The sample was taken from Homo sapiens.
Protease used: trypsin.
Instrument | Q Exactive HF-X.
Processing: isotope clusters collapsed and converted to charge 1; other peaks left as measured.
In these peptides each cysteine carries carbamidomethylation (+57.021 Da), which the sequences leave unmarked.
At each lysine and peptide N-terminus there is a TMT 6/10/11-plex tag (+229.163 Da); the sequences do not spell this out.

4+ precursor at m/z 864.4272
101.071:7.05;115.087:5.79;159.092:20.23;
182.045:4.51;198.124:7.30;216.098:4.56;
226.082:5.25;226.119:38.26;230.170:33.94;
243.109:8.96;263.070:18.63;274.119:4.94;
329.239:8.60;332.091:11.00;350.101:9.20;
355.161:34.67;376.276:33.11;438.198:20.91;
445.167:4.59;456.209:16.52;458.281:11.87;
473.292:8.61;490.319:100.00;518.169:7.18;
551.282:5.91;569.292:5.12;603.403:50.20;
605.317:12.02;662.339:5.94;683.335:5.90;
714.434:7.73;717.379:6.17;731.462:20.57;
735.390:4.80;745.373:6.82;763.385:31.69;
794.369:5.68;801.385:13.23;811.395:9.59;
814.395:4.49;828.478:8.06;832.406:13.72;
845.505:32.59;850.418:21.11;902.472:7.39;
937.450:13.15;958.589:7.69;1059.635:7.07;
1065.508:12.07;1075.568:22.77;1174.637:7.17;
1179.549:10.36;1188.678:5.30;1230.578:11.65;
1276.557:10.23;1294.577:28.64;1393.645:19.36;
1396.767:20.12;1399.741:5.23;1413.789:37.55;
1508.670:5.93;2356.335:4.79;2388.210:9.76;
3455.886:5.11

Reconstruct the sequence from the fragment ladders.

The 4+ precursor ion, m/z 864.4272, has neutral mass 3453.680 Da.

We read the y series from the C-terminus, starting from water plus a proton (19.018):
y1 376.276: +357.258 = K(+229.16)
y2 490.319: +114.043 = N
y3 603.403: +113.084 = L/I
y4 731.462: +128.059 = Q
y5 845.505: +114.043 = N
y6 958.589: +113.084 = L/I
y7 1059.635: +101.046 = T
y8 1188.678: +129.043 = E
y10 1413.789: +225.111 = possibly P + Q (order not shown)
MH+ - last y ion: 2040.90 = unidentified residues

b series, reading in from the N-terminus, initial value a proton (1.007):
b1 329.239: +328.232 = V with the terminal +229.16
b2 458.281: +129.042 = E
b3 605.317: +147.036 = M(+15.99)
b4 662.339: +57.022 = G
b5 763.385: +101.046 = T
b6 850.418: +87.033 = S
b7 937.450: +87.032 = S
b8 1065.508: +128.058 = Q
b9 1179.549: +114.041 = N
b10 1294.577: +115.028 = D
b11 1393.645: +99.068 = V
b12 1508.670: +115.025 = D

The complement of y 1413.789 lies 533.24 from b 1508.670: unidentified residues

Putting the steps together: VEM(ox)GTSSQNDVD[533.24 Da][225.111 Da]ETLNQLNK. This is not a full sequence. Each L may be isoleucine.

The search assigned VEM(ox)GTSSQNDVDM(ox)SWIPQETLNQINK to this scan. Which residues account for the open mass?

Gap 533.24 -> M(ox)SWI (533.231)
Gap 225.111 -> PQ (225.111)
Peptide mass: 3453.680 Da (calculated).

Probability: 95%
Annotation: [(490.319, "y2"), (603.403, "y3"), (226.119, "internal-PQ"), (1413.789, "y10"), (355.161, "internal-PQE"), (230.170, "tag ion"), (376.276, "y1"), (845.505, "y5"), (763.385, "b5"), (1294.577, "b10"), (850.418, "b6"), (731.462, "y4"), (159.092, "imm W"), (1396.767, "y10-17"), (1393.645, "b11"), (263.070, "internal-DM(ox)"), (456.209, "internal-PQET"), (832.406, "b6-18"), (937.450, "b7"), (1065.508, "b8"), (605.317, "b3"), (458.281, "b2"), (1230.578, "b10-64"), (332.091, "internal-DM(ox)S-18"), (1179.549, "b9"), (1276.557, "b10-18"), (350.101, "internal-DM(ox)S"), (243.109, "internal-QN"), (473.292, "y2-17"), (329.239, "b1"), (828.478, "y5-17"), (714.434, "y4-17"), (958.589, "y6"), (198.124, "internal-PQ-28"), (1059.635, "y7"), (101.071, "imm Q"), (745.373, "b5-18"), (662.339, "b4"), (1508.670, "b12"), (683.335, "internal-PQETLN"), (1188.678, "y8"), (569.292, "internal-PQETL"), (274.119, "internal-SW"), (735.390, "a5"), (445.167, "internal-SQND"), (216.098, "internal-SQ")]